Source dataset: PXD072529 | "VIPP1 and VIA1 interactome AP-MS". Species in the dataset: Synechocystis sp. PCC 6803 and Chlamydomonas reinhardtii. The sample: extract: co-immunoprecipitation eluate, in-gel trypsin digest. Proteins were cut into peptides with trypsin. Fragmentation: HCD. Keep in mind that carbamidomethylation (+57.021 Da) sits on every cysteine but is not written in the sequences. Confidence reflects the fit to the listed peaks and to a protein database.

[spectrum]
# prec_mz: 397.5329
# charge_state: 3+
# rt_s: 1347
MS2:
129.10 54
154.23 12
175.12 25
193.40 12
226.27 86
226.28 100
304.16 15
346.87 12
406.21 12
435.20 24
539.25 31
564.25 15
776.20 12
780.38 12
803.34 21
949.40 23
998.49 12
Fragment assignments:
  175.12 y1
  304.16 y2
  435.20 y3
  564.25 y4
  949.40 y7
  539.25 y8++
  803.34 y6-NH3
Possible sequences:
1. IKEQQEMER | 0.99
Formula: C48H83N15O18S
Precursor mass error: +0.6 ppm
Matched intensity: 32%
Backbone bonds with an ion: 6 of 8
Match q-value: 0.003
Protein: Eukaryotic translation initiation factor 3 subunit A (CHLRE_13g564250v5, A0A2K3CZ51)
Neutral mass: 1189.577 Da
Order taken from the database: E3-Q5